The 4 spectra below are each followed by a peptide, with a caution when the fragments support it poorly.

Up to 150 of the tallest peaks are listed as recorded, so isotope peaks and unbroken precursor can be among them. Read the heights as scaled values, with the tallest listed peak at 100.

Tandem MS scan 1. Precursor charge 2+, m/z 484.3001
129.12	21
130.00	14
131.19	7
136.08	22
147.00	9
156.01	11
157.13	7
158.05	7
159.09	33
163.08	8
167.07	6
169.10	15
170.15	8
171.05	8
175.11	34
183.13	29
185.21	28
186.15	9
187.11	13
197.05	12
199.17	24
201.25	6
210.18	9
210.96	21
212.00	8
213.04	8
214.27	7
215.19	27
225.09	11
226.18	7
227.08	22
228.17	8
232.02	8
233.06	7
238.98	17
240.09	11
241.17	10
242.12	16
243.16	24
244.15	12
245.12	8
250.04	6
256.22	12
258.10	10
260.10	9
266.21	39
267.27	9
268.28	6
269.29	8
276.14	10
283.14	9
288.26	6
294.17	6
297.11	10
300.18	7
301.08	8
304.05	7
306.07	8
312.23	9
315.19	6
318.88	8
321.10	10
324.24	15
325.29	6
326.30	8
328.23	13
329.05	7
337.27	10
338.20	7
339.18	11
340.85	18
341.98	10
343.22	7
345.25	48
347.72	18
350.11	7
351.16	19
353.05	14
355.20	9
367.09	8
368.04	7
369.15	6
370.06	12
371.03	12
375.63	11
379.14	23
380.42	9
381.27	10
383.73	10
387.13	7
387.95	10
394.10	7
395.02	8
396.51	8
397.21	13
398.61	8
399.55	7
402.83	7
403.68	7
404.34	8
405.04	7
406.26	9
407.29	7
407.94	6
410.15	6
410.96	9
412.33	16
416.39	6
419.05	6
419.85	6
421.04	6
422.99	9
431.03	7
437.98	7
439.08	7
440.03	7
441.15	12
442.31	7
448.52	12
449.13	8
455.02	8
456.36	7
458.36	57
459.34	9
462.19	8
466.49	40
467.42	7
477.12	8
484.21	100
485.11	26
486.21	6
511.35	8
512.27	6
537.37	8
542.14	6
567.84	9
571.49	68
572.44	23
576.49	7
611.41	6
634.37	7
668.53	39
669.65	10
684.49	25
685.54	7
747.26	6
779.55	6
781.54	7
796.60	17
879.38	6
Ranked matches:
1. K[Acetyl]EPLIVAR - 0.90
2. [Acetyl]-KEPLIVAR - 0.05
The site of the modification is ambiguous.
Modified residues: acetylation on K1
Formula: C44H78N12O12
Calculated mass: 966.5862 Da
Protein's organism: Mus musculus
Precursor neutral mass: 966.586 Da
Explained peaks (best match): 175.11 -> y1; 283.14 -> b2-17; 300.18 -> b2; 345.25 -> y3; 379.14 -> b3-18; 397.21 -> b3; 458.36 -> y4; 459.34 -> y4 isotope; 571.49 -> y5; 572.44 -> y5 isotope; 668.53 -> y6; 669.65 -> y6 isotope

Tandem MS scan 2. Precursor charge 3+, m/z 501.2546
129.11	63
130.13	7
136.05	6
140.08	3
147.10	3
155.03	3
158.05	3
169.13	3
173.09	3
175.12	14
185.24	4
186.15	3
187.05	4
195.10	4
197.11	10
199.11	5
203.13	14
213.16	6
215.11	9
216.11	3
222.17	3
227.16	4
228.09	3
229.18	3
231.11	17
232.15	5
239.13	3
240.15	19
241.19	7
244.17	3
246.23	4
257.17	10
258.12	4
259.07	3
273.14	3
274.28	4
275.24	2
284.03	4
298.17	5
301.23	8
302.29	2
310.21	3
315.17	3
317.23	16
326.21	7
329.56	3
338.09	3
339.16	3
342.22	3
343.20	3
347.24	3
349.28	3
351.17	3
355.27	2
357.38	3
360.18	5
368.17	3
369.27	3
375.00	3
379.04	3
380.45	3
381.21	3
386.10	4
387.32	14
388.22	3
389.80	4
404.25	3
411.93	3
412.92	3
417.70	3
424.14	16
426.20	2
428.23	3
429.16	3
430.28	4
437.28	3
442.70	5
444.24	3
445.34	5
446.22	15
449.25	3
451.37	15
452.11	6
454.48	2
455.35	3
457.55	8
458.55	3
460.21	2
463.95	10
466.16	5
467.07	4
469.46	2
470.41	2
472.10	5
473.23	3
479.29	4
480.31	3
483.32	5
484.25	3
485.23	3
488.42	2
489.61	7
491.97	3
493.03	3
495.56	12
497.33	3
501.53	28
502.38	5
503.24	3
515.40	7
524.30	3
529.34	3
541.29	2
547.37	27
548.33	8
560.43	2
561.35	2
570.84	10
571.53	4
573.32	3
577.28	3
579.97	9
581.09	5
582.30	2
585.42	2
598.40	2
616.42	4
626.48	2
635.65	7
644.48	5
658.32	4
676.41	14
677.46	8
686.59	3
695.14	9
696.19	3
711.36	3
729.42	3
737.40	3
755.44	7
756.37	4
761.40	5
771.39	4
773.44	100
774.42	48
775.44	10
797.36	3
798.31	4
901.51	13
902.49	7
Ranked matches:
1. [Acetyl]-ATEEKKPETEAAR - 0.99
Modified residues: acetylation on the N-terminus
Formula: C62H104N18O25
Calculated mass: 1500.7420 Da
Protein's organism: Mus musculus
Precursor neutral mass: 1500.742 Da
Explained peaks: 175.12 -> y1; 197.11 -> b2-18; 215.11 -> b2; 246.23 -> y2; 317.23 -> y3; 387.32 -> y7^2+; 446.22 -> y4; 451.37 -> y8^2+; 463.95 -> y12^3+; 495.56 -> precursor-18^3+; 547.37 -> y5; 548.33 -> y5 isotope; 570.84 -> y10-18^2+; 579.97 -> y10^2+; 676.41 -> y6; 695.14 -> y12^2+; 729.42 -> b6; 773.44 -> y7; 774.42 -> y7 isotope; 901.51 -> y8; 902.49 -> y8 isotope

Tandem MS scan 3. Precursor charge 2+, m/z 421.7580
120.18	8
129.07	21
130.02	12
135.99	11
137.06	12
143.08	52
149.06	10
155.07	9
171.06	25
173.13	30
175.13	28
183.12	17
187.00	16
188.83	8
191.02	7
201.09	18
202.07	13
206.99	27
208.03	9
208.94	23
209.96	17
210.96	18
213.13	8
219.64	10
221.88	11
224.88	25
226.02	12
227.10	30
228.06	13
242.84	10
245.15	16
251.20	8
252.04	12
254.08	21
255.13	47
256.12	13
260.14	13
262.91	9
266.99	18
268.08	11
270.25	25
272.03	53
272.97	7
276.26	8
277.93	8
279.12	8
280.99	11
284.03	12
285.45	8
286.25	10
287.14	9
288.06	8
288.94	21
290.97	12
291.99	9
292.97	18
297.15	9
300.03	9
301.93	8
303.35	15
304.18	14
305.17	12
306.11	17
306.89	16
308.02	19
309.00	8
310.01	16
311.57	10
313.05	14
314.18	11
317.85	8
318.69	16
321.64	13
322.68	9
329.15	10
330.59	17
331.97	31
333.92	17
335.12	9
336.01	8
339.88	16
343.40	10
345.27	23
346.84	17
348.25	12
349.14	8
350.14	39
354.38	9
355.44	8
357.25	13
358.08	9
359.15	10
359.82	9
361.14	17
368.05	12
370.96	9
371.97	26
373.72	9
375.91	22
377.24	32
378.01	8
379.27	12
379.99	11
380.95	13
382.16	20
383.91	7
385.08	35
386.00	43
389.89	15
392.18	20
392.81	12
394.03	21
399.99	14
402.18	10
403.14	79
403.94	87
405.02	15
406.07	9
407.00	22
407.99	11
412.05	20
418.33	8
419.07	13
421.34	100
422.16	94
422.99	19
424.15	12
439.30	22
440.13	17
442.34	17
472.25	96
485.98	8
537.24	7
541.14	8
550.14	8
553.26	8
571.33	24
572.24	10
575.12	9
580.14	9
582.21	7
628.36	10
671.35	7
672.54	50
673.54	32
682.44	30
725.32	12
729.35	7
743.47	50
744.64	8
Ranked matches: unidentified
Precursor neutral mass: 841.501 Da

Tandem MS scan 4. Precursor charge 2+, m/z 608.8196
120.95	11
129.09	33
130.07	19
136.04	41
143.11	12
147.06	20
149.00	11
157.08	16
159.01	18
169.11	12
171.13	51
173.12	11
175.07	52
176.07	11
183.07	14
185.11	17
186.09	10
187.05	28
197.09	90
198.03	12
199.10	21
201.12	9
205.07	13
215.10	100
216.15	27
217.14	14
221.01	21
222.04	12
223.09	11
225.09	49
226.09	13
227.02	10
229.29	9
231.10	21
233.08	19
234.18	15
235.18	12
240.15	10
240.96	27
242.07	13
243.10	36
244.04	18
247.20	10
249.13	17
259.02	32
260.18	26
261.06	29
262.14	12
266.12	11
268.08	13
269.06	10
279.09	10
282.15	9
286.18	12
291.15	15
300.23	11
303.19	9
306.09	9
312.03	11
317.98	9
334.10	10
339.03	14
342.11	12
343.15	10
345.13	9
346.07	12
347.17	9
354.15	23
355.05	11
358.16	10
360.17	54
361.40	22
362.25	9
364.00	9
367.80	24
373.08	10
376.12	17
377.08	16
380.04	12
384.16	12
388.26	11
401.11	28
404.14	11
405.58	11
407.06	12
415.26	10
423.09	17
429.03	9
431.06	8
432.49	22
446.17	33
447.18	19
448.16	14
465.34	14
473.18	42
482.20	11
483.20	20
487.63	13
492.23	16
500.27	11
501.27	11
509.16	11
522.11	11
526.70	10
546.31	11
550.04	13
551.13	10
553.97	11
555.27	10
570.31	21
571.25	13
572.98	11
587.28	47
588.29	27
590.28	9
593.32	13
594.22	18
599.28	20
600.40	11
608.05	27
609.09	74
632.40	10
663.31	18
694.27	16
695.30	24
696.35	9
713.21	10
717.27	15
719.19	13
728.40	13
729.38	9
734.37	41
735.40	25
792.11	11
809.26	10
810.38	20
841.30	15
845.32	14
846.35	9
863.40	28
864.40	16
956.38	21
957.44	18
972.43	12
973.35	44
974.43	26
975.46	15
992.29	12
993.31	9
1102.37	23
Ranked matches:
1. [Ammonia-loss]-QIEEFNIGKR - 0.99
Modified residues: ammonia loss on the N-terminus
Formula: C54H85N15O17
Calculated mass: 1215.6248 Da
Protein's organism: Mus musculus
Precursor neutral mass: 1215.625 Da
Explained peaks: 157.08 -> y1-18; 175.07 -> y1; 197.09 -> a2; 225.09 -> b2; 286.18 -> y2-17; 303.19 -> y2; 354.15 -> b3; 360.17 -> y3; 473.18 -> y4; 483.20 -> b4; 587.28 -> y5; 734.37 -> y6; 735.40 -> y6 isotope; 863.40 -> y7; 864.40 -> y7 isotope

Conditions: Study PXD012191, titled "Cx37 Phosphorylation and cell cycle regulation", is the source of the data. Organism of origin: Mus musculus. Data were collected on Orbitrap Fusion Lumos. Fragment m/z values are accurate only to about 0.5.